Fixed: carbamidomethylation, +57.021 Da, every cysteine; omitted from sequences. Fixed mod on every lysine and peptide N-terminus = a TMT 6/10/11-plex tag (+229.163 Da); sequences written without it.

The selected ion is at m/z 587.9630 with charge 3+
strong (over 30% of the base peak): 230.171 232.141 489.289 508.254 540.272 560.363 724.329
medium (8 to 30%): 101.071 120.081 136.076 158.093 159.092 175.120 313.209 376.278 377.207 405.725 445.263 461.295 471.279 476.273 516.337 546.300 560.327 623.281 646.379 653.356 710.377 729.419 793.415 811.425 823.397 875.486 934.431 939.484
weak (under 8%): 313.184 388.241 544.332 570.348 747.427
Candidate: M(+15.99)YLGTQVTDFEGR [very strong, 99%]
Calculated monoisotopic mass: 1760.8606 Da; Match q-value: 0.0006; Neutral mass: 1760.867 Da; Cleavage: one end was not made by the enzyme
What each peak is: immonium Q = 101.07 | immonium F = 120.08 | immonium Y = 136.08 | y(1)-NH3 = 158.09 | y(1) = 175.12 | cleaved tag = 230.17 | y(2) = 232.14 | b(1) = 377.21 | b(2)-CH4SO = 476.27 | y(4) = 508.25 | b(2) = 540.27 | y(5) = 623.28 | b(4)-CH4SO = 646.38 | b(3) = 653.36 | b(4) = 710.38 | y(6) = 724.33 | b(5)-CH4SO = 747.43 | b(5)-H2O = 793.42 | b(5) = 811.43 | y(7) = 823.40 | b(6)-CH4SO = 875.49 | y(8)-NH3 = 934.43 | b(6) = 939.48

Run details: Organism of origin: Desulfitobacterium hafniense DCB-2. Experimental condition: strain: DCB-2; material: cells; extract: OFF-Gel peptide fraction; fraction: 02. Digestion protease: trypsin. The fragmentation method was HCD, and the measurements were made on Orbitrap Fusion Lumos.